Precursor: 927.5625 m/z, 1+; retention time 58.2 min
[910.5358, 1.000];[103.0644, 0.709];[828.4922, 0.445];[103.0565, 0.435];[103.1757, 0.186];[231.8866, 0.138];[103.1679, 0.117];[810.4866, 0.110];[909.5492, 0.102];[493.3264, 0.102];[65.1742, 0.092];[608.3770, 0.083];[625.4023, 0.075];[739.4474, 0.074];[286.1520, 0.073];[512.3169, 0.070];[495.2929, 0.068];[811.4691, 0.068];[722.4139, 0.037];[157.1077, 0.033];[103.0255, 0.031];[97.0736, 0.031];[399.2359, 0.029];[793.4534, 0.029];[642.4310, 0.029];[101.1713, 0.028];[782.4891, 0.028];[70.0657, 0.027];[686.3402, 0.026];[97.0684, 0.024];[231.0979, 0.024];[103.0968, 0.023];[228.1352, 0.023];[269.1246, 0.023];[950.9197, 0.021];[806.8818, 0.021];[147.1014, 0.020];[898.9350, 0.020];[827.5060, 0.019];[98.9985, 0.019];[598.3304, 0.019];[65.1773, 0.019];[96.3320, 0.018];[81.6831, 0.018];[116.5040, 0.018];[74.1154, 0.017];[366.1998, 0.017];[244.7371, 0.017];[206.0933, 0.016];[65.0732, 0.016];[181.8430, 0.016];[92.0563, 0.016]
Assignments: 286.1520 (b2); 399.2359 (b3); 495.2929 (b4-17); 512.3169 (b4); 608.3770 (b5-17); 625.4023 (b5); 722.4139 (b6-17); 739.4474 (b6); 782.4891 (a7); 793.4534 (b7-17); 810.4866 (b7); 909.5492 (precursor-18); 910.5358 (precursor-17)
Sequence: REIIINAV
Confidence in the match: almost certain
Alternatives: none in contention
Mods: none; Monoisotopic mass: 926.5549 Da; Precursor mass error: +0.3 ppm; Cleavages seen: 6 of 7; Source protein: Ribonucleoside-diphosphate reductase subunit M2 (RRM2, P31350); Observed mass: 926.555 Da

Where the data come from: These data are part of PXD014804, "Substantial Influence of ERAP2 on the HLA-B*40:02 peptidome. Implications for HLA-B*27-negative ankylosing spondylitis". Taxonomy: Homo sapiens. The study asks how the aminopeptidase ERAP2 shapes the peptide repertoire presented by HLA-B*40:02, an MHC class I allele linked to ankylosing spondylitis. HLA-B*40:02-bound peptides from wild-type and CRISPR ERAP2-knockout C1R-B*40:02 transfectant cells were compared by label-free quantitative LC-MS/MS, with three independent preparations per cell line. Experimental condition: strain: HMy2.C1R transfected with HLA-B*40:02; material: B lymphoblastoid cells; extract: HLA class I-bound peptides (W6/32 immunoaffinity, acid elution). The peptides were not produced by a protease digestion step. The peptide ions were fragmented by HCD; the mass spectrometer was Q Exactive.